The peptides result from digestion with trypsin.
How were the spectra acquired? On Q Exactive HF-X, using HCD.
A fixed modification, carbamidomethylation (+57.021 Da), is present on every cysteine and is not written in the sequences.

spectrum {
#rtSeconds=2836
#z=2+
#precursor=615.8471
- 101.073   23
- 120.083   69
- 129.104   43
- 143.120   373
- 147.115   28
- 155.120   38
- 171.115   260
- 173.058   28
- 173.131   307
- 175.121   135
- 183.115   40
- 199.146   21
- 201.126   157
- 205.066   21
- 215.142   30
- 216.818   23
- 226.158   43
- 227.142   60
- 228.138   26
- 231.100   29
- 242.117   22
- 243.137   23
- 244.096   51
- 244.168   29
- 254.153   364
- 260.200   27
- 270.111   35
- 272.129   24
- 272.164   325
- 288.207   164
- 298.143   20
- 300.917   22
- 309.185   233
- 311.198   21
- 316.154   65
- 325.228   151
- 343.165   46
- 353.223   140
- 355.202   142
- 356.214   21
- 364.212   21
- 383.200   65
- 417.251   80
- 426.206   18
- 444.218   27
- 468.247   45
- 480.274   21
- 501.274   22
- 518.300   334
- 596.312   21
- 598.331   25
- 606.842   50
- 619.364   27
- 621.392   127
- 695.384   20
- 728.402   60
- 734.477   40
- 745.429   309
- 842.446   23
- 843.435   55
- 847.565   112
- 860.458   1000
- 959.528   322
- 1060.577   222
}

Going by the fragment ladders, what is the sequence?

The precursor appears at m/z 615.8471 with charge 2+; its neutral mass is 1229.680 Da.

With water plus a proton (19.018) as the starting point, the y ladder from the C-terminus reads:
y1 175.121: +156.103 = R
y2 288.207: +113.086 = L/I
y3 417.251: +129.044 = E
y4 518.300: +101.049 = T
y6 745.429: +227.129 = maybe A + R, or L/I + N, or Q + V; order not shown
y7 860.458: +115.029 = D
y8 959.528: +99.070 = V
y9 1060.577: +101.049 = T
Beyond the last y ion, up to the whole peptide (MH+): 170.11 = maybe A + V, or G + L/I; order not shown

From a start of one proton (1.007), the b ions read from the N-terminal end:
b2 171.115: +170.108 = maybe A + V, or G + L/I; order not shown
b3 272.164: +101.049 = T

That gives [170.108]TVD[227.129]TELR; these steps do not settle the rest. I and L are not distinguished.

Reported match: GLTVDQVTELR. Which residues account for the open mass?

170.108: GL, 170.106 by calculation
227.129: QV, 227.127 by calculation
Calculated mass 1229.662 Da; observed 1229.680 Da.

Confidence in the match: confident
Peak labels: 101.073 is imm Q, 143.120 is a(2), 171.115 is b(2), 173.131 is int(TV-CO), 175.121 is y(1), 183.115 is int(TV-H2O), 201.126 is int(TV), 215.142 is int(LT), 228.138 is int(QV), 231.100 is int(TE), 243.137 is int(EL), 244.096 is int(DQ), 244.168 is a(3), 254.153 is b(3)-H2O, 272.164 is b(3), 288.207 is y(2), 298.143 is int(TVD-H2O), 309.185 is y(5) 2+, 316.154 is int(TVD), 343.165 is int(VDQ), 353.223 is b(4)-H2O, 364.212 is y(6)-H2O 2+, 417.251 is y(3), 444.218 is int(TVDQ), 468.247 is b(5)-H2O, 501.274 is y(4)-NH3, 518.300 is y(4), 596.312 is b(6)-H2O, 606.842 is precursor-H2O 2+, 695.384 is b(7)-H2O, 728.402 is y(6)-NH3, 745.429 is y(6), 842.446 is y(7)-H2O, 843.435 is y(7)-NH3, 860.458 is y(7), 959.528 is y(8), 1060.577 is y(9)